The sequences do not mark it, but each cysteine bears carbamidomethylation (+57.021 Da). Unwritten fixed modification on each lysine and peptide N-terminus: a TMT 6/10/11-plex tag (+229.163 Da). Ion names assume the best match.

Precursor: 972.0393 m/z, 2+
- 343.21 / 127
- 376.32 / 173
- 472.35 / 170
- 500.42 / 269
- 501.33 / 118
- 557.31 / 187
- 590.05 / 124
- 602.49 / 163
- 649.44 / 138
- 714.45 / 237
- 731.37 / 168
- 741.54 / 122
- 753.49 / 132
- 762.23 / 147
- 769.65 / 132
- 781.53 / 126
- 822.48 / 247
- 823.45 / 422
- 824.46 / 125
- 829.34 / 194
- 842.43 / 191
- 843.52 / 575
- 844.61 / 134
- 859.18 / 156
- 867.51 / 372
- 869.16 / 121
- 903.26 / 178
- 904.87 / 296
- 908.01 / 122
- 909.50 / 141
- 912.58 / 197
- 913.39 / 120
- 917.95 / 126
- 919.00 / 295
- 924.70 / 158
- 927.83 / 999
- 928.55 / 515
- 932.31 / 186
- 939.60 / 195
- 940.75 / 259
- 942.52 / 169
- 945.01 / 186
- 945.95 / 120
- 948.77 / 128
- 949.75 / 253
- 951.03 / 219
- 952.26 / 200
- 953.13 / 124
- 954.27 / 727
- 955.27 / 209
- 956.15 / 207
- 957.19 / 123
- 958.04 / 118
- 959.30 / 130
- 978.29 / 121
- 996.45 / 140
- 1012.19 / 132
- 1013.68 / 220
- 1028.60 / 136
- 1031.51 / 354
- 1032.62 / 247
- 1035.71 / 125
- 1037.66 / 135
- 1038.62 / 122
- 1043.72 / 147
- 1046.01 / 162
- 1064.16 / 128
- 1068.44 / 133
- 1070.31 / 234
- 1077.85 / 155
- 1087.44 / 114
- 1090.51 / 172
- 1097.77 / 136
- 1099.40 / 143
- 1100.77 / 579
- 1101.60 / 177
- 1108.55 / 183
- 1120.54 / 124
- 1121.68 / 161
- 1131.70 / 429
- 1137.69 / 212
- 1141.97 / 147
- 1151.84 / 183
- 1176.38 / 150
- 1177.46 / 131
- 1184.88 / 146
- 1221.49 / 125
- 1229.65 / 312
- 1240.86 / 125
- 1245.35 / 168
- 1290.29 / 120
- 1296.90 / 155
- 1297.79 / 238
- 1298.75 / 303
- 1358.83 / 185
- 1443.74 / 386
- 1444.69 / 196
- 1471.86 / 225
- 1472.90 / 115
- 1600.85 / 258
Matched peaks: y4 (500.42), y8 (912.58), y10 +MG (1100.77), y11 +E (1229.65), y12 +E (1358.83), y13 +L (1471.86), y14 +E (1600.85), b1 +I (343.21), b2 +E (472.35), b4 +LE (714.45), b5 +E (843.52), b7 +MG (1031.51), b11 (1443.74), y4 M+1 (501.33), b5 M+1 (844.61), y8 M+1 (913.39), b7 M+1 (1032.62), y10 M+1 (1101.60), b11 M+1 (1444.69), y13 M+1 (1472.90)
Leading candidate: IELEEMGPSLDLVLR
Confidence in the match: high, 99%
Modifications: only the fixed ones
Error: -0.4 ppm
Cleavages seen: 7 of 14
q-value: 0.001
Protein: Ribosome production factor 2 homolog (RPF2, Q9H7B2)
Protein's organism: Homo sapiens
Residues the ladder does not order: M6-G7, P8-D11, L12-R15

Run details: Taxonomy: Homo sapiens. Proteolysis was carried out with trypsin. For these measurements the instrument was Orbitrap Fusion and fragmentation was done by CID. Expect fragment mass errors of up to 0.5 m/z.